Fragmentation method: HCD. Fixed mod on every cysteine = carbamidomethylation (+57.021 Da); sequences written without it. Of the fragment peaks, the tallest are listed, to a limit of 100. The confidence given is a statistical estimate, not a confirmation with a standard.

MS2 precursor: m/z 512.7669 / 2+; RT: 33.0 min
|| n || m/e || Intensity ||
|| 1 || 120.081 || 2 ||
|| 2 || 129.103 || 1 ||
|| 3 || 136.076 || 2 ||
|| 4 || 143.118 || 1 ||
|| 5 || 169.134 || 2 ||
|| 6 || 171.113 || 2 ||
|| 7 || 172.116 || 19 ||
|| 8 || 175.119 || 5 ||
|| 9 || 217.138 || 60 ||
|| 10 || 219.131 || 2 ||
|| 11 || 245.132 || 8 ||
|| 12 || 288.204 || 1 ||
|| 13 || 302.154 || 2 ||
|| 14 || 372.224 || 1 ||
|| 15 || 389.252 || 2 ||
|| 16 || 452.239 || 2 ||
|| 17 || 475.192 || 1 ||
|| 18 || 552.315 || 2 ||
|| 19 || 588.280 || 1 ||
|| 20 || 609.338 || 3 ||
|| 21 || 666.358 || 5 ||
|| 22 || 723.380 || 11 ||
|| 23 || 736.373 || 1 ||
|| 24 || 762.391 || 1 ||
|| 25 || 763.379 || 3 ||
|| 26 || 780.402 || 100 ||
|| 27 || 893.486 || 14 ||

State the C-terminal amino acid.
The residue is arginine (R).

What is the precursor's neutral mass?
1023.519 Da, i.e. (m/z − 1.00728) × 2.

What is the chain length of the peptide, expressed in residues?
The peptide has 10 residues.

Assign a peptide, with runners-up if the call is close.
1. MLGGGGYTIR, very high, 99%

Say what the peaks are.
136.076	Y immonium
143.118	LG-CO internal
171.113	LG internal
175.119	y1+
217.138	a2+
245.132	b2+
288.204	y2+
302.154	b3+
372.224	y3-NH3+
389.252	y3+
552.315	y4+
609.338	y5+
666.358	y6+
723.380	y7+
762.391	y8-H2O+
763.379	y8-NH3+
780.402	y8+
893.486	y9+

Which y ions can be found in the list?
y1, y2, y3, y4, y5, y6, y7, y8 and y9.

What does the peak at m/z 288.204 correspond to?
For m/z 288.204, the assignment is y2+: the last 2 residues (IR), charge 1+.

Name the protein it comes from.
Histone deacetylase 1 (HDAC1, Q13547), residues 297 to 306; it is shared, with other genes numbering 1.